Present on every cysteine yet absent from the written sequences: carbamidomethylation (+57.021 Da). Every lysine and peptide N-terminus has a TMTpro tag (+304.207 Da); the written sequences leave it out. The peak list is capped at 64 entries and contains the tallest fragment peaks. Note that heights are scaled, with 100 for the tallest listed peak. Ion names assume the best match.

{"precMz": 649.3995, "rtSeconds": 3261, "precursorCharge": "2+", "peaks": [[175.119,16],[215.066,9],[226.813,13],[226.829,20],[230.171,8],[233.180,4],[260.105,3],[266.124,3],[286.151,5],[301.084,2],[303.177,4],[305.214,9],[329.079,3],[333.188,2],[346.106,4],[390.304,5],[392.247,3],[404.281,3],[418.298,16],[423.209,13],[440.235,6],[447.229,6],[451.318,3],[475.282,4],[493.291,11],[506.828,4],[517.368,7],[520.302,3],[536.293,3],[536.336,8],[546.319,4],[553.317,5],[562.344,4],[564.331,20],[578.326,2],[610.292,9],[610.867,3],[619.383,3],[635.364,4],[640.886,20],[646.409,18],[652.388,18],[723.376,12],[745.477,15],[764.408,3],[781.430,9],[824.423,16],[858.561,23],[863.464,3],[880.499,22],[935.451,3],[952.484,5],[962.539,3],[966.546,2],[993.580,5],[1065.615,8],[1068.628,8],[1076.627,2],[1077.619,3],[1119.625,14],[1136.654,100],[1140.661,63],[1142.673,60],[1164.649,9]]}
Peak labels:
y1 +R: 175.12
y2 +Q: 303.18
y3 +H: 440.24
y4 +I: 553.32
y5 +V: 652.39
y6 +E: 781.43
y7 +V: 880.50
b1 +L: 418.30
b2 +V: 517.37
b3 +E: 646.41
b4 +V: 745.48
b5 +I: 858.56
b7 2+ +HQ: 562.34
y2-NH3: 286.15
y3-NH3: 423.21
y4-NH3: 536.29
y5-NH3: 635.36
y6-NH3: 764.41
a1: 390.30
precursor-NH3 2+: 640.89
intact tag: 305.21
Likeliest peptide: LVEVIHQR (very strong, 99%)
Precursor error: +0.5 ppm | Intensity explained: 32% | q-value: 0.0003 | Observed mass: 1296.784 Da | Residues the ladder does not order: none

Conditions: Proteins were cut into peptides with trypsin. Instrument used: Orbitrap Fusion Lumos.